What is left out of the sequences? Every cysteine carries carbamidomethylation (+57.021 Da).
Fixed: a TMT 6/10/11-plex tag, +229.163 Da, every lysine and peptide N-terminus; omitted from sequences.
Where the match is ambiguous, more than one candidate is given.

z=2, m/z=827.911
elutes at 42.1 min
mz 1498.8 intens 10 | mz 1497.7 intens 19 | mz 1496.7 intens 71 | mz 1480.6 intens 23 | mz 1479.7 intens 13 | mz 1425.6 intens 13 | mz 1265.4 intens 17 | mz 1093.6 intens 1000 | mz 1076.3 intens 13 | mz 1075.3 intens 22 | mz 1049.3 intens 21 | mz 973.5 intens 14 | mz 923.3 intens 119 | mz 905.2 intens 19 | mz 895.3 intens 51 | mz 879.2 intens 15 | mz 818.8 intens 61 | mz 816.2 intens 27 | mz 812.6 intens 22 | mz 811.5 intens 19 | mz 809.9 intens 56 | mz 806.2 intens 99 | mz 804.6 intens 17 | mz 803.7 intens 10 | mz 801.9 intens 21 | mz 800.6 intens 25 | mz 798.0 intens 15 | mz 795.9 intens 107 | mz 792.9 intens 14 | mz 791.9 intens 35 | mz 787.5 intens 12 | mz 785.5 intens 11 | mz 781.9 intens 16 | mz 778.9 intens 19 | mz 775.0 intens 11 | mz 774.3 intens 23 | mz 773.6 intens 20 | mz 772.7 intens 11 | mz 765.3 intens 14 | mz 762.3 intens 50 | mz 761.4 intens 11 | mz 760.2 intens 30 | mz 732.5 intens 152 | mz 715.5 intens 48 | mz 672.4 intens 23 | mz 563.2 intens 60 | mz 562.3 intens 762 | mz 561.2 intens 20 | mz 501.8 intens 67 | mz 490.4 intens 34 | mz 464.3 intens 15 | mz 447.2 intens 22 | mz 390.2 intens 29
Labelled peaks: 732.5 is y6; 1093.6 is y9 +PTY; 390.2 is b1 +C; 447.2 is b2 +G; 562.3 is b3 +D; 760.2 is b5 +PT; 923.3 is b6 +Y; 1480.6 is b11; 715.5 is y6-17; 818.8 is parent-18^2; 563.2 is b3+i
Plausible peptides:
#1 CGDPTYPPYVTR, 0.99
Modified residues: only the fixed ones; Intensity explained: 67%; Bond coverage: 6 of 11; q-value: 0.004; Protein: Chymotrypsin-like elastase family member 2A (CELA2A, P08217)

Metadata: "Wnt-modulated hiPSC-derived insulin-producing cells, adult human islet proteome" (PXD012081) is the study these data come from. The biological source of the sample is Homo sapiens. Experimental condition: run type: fraction series; material: hiPSC-derived pancreatic endocrine cells and adult pancreatic islets (mixed in TMT pool); extract: basic pH reversed-phase peptide fraction. The proteins underwent trypsin digestion. Fragmentation: CID; instrument: Orbitrap Fusion. Fragment m/z values are accurate only to about 0.5.